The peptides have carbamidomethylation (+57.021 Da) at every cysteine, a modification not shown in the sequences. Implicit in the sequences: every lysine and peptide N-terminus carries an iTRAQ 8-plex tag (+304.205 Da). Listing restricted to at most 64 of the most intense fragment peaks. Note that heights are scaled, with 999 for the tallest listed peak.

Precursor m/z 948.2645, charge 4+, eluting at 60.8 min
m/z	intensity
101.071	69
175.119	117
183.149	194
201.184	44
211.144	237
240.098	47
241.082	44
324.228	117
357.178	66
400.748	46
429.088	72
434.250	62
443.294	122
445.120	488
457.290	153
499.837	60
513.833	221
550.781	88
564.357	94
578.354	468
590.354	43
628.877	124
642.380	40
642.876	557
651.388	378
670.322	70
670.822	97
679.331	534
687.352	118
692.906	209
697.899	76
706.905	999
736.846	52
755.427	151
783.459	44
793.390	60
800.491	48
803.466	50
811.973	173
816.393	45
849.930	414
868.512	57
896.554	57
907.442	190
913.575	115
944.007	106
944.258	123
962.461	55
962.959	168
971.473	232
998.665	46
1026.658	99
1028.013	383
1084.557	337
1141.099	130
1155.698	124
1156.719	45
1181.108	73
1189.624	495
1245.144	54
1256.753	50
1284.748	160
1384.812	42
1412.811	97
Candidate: ERPLLLEEQPLLLQDLLDQERQEQQQQR, 99%
Modified residues: only the fixed ones | Intensity explained: 83% | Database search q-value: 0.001 | Measured neutral mass: 3789.029 Da
Peak assignments: 101.071 immonium Q, 175.119 y1, 183.149 int. PL-CO, 211.144 int. PL, 324.228 int. PLL, 357.178 int. LQD, 400.748 b4++, 434.250 b1, 457.290 b5++, 513.833 b6++, 550.781 y8++, 578.354 b7++, 590.354 b2, 642.876 b8++, 670.322 y5-NH3, 670.822 y10-NH3++, 679.331 y10++, 687.352 y5, 697.899 b9-H2O++, 706.905 b9++, 736.846 y11++, 755.427 b10++, 783.459 b4-NH3, 793.390 y12++, 800.491 b4, 803.466 b11-NH3++, 811.973 b11++, 816.393 y6, 849.930 y13++, 868.512 b12++, 896.554 b5-NH3, 907.442 y14++, 913.575 b5, 944.007 precursor-NH3++++, 944.258 precursor-NH3++++ M+1, 962.461 y15-H2O++, 962.959 y15-NH3++, 971.473 y15++, 998.665 a6, 1026.658 b6, 1028.013 y16++, 1084.557 y17++, 1141.099 y18++, 1155.698 b7, 1156.719 b7 M+1, 1181.108 y19-NH3++, 1189.624 y19++, 1245.144 y20-NH3++, 1256.753 a8, 1284.748 b8, 1384.812 a9, 1412.811 b9

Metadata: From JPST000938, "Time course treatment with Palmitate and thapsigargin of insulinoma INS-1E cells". Source organism: Rattus rattus. The sample: material: INS-1E insulinoma cells; strain: INS-1E. Protein digestion was performed with trypsin. Setup: LTQ Orbitrap Velos, HCD.